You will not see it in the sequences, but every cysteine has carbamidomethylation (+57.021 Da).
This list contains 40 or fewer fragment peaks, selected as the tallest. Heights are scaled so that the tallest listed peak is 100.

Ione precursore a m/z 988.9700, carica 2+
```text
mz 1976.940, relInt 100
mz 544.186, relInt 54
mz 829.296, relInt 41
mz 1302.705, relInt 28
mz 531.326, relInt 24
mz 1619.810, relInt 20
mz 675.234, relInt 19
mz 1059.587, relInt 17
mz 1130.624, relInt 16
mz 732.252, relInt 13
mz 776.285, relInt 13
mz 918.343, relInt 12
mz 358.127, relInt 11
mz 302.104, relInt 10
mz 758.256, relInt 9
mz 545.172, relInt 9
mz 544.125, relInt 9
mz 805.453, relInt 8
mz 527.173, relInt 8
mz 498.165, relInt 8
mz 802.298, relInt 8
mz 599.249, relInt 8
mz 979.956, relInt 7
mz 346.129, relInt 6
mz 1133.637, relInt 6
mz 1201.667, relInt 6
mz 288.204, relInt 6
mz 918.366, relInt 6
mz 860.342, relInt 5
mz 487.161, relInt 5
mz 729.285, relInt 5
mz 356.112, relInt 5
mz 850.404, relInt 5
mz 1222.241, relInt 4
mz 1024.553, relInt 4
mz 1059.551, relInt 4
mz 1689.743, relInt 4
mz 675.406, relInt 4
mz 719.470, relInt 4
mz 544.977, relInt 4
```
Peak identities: y2+ +IR (288.204) | y4+ +KD (531.326) | y10+ (1059.587) | y11+ +A (1130.624) | y12+ +A (1201.667) | y13+ +T (1302.705) | y16+ +EGM (1619.810) | b3+ +(+42.01)-AED (358.127) | b4+ +E (487.161) | b5+ +G (544.186) | b6+ +M (675.234) | b7+ +T (776.285) | b9+ +AA (918.343) | b17+ (1689.743) | b7-H2O+ (758.256) | b8-H2O+ (829.296) | prec-H2O++ (979.956) | prec+ (1976.940)
Candidate sequences:
1. (+42.01)-AEDEGMTAAAPSSSVKDIR - confident
Modified residues: acetylation on the N-terminus | Calculated mass: 1975.9157 Da | Bond coverage: 9 of 18 | Measured neutral mass: 1975.925 Da | Residues the ladder does not order: A1-D3, A10-V15, K16-D17, I18-R19

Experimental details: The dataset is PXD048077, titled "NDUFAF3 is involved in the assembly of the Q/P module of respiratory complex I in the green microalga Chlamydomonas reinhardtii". The sample was prepared from Chlamydomonas reinhardtii. The study asks how mitochondrial complex I, including the ferredoxin bridge and carbonic anhydrase domain, is assembled in Chlamydomonas reinhardtii, focusing on the assembly factor NDUFAF3. Mitochondria from a strain with C-terminally 3xFLAG-tagged NDUFAF3 were used for anti-FLAG immunoprecipitations, compared with wild-type mitochondria. Protein G immunoprecipitations with or without TYKY antibodies were also run, and interacting proteins were identified by mass spectrometry. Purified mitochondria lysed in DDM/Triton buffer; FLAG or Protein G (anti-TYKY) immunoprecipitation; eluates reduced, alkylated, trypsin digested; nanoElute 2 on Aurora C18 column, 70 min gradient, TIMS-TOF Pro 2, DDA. Sample conditions: material: purified mitochondria; extract: immunoprecipitation eluate. Cleaved with trypsin. The peptides were measured on Q Exactive.